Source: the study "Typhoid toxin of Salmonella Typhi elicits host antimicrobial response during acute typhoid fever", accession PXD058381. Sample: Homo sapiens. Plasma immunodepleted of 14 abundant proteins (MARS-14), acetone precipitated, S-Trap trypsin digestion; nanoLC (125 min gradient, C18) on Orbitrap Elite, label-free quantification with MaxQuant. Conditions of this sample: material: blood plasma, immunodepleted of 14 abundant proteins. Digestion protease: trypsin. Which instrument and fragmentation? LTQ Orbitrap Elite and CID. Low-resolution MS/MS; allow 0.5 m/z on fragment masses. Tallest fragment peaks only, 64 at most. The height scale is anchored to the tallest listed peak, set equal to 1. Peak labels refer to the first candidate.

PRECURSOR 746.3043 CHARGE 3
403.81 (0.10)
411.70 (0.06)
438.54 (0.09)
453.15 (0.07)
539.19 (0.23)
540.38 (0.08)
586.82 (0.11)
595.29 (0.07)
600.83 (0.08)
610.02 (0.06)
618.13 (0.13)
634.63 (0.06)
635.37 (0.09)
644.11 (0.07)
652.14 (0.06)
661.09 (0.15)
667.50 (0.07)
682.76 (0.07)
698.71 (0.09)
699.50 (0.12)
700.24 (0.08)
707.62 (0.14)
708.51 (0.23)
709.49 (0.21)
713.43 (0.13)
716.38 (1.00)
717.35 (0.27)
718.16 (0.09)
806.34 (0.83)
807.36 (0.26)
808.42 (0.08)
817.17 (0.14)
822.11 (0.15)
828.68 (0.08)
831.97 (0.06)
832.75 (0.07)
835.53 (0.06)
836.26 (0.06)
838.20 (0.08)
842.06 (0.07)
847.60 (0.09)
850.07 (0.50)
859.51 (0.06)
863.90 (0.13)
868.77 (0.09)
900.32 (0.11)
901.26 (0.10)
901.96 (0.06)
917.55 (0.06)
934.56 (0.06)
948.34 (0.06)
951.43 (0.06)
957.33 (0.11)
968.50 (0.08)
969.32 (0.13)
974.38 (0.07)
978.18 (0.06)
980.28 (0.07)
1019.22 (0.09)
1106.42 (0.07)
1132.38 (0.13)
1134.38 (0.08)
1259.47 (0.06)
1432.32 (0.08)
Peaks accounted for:
  586.82 y_10++
  618.13 b_6-H2O
  635.37 y_11-H2O++
  699.50 y_12-H2O++
  708.51 y_12++ or y_6
  822.11 b_8
  980.28 y_18++
Candidate: YNDEGGGEQDTEAYDM[Oxidation]SALR (90%)
Mods: oxidation on M16
Chemical formula: C90H133N25O40S
Calculated mass: 2235.8862 Da
Explained intensity: 11%
Bonds covered: 3 of 19
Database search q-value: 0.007
Species: Homo sapiens
Neutral mass: 2235.891 Da